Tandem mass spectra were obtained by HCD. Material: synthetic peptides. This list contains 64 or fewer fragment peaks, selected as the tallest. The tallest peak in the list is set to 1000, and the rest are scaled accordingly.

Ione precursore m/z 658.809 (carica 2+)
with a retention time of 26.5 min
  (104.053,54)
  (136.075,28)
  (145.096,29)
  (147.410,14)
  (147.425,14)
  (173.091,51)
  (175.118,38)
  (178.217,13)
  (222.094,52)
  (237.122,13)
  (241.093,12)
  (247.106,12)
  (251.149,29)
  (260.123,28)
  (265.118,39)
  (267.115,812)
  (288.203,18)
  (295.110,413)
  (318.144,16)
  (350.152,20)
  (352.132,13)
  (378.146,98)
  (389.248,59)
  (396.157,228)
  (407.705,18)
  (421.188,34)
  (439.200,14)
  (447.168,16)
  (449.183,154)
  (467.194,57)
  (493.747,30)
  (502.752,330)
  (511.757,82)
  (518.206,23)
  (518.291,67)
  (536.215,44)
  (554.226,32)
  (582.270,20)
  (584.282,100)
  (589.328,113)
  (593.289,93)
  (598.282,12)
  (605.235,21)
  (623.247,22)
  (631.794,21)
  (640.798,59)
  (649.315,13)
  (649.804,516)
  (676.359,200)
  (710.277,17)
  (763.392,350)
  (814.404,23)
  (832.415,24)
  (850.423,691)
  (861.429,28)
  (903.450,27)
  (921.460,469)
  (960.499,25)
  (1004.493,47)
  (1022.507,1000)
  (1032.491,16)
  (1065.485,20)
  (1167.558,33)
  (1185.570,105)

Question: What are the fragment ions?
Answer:
m/z 104.053: imm(M)
m/z 136.075: imm(Y)
m/z 145.096: TA-28 internal
m/z 173.091: TA internal
m/z 175.118: y1
m/z 237.122: YT-28 internal
m/z 247.106: YT-18 internal
m/z 260.123: TAS internal
m/z 265.118: YT internal
m/z 267.115: a2
m/z 288.203: y2
m/z 295.110: b2
m/z 378.146: b3-18
m/z 389.248: y3
m/z 396.157: b3
m/z 439.200: a4
m/z 449.183: b4-18
m/z 467.194: b4
m/z 502.752: y10-18^2
m/z 511.757: y10^2
m/z 518.291: y4
m/z 536.215: b5-18
m/z 554.226: b5
m/z 584.282: y11-18^2
m/z 589.328: y5
m/z 593.289: y11^2
m/z 623.247: b6-18
m/z 649.804: prec-18^2
m/z 676.359: y6
m/z 710.277: b7-18
m/z 763.392: y7
m/z 832.415: y8-18
m/z 850.423: y8
m/z 903.450: y9-18
m/z 921.460: y9
m/z 1004.493: y10-18
m/z 1022.507: y10
m/z 1167.558: y11-18
m/z 1185.570: y11

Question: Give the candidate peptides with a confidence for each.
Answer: MYTASSSAETLR
Match probability: 99%

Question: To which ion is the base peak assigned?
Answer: The peak at m/z 1022.507 is the ion y10, which here means the last 10 residues (TASSSAETLR), charge 1+.

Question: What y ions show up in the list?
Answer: y1, y2, y3, y4, y5, y6, y7, y8, y9, y10 and y11.

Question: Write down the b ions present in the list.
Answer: b2, b3, b4 and b5.

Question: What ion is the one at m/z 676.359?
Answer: The peak at m/z 676.359 is assigned to y6, which represents the last 6 residues (SAETLR), charge 1+.